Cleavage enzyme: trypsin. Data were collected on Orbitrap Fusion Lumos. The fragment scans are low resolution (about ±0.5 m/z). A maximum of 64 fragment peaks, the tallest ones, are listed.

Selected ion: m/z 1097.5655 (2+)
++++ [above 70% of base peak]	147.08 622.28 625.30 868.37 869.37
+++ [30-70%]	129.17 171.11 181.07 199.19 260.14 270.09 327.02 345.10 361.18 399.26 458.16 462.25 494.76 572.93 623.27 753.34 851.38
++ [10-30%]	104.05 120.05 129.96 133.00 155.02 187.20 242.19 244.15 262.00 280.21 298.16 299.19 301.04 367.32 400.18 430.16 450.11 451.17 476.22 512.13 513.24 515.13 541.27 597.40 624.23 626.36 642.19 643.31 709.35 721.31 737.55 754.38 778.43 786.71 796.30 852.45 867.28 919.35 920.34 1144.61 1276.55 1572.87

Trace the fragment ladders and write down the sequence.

With a charge of 2+, the precursor at m/z 1097.5655 amounts to 2193.116 Da as a neutral molecule.

y series, read from the C-terminus, beginning at water plus a proton (19.018):
y1 147.08: +128.06 = K/Q
y2 260.14: +113.06 = L/I
y3 361.18: +101.04 = T
y4 462.25: +101.07 = T
y5 622.28: +160.03 = C(+57.02)
y6 721.31: +99.03 = V
y8 919.35: +198.04 = tentatively P + T, or V + V, order unknown
Gap between the last y ion and the whole peptide (MH+): 1274.77 = a gap (residues unknown)

b ladder from the N-terminus, baseline proton = 1.007:
b2 270.09: +269.08 = tentatively L/I + R, order unknown
b3 399.26: +129.17 = E
b4 512.13: +112.87 = L/I
b5 625.30: +113.17 = L/I
b6 753.34: +128.04 = K/Q
b7 868.37: +115.03 = D
b9 1144.61: +276.24 = tentatively E + F, or E + M(+15.99), or L/I + Y, order unknown
b ion 1572.87: +428.26 = a gap (residues unknown)

From b 1144.61, y 919.35 and the neutral mass: 131.17 = M

That gives {269.08}ELL(K/Q)D{276.24}M{198.04}VC(+57.02)TTL(K/Q); these steps do not settle the rest. Read L as L or I.

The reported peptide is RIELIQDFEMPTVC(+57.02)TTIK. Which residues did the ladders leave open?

269.08 Da is RI, whose residues add up to 269.185.
276.24 Da is FE, whose residues add up to 276.111.
198.04 Da is PT, whose residues add up to 198.100.
Whole peptide: calculated 2193.117 Da, measured 2193.116.

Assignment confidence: 99%
What each peak is: y(1)+ = 147.08, y(2)+ = 260.14, y(3)+ = 361.18, y(4)+ = 462.25, y(5)+ = 622.28, y(6)+ = 721.31, y(8)+ = 919.35, b(2)+ = 270.09, b(3)+ = 399.26, b(4)+ = 512.13, b(5)+ = 625.30, b(6)+ = 753.34, b(7)+ = 868.37, b(9)+ = 1144.61, b(9)++ = 572.93, b(12)++ = 737.55, b(13)+ = 1572.87, b(7)-NH3+ = 851.38, a(2)+ = 242.19, a(5)+ = 597.40, a(1)+ or y(1)-H2O+ = 129.17, immonium M = 104.05, immonium F = 120.05, y(5)+ M+1 = 623.27, b(5)+ M+1 = 626.36, b(7)-NH3+ M+1 = 852.45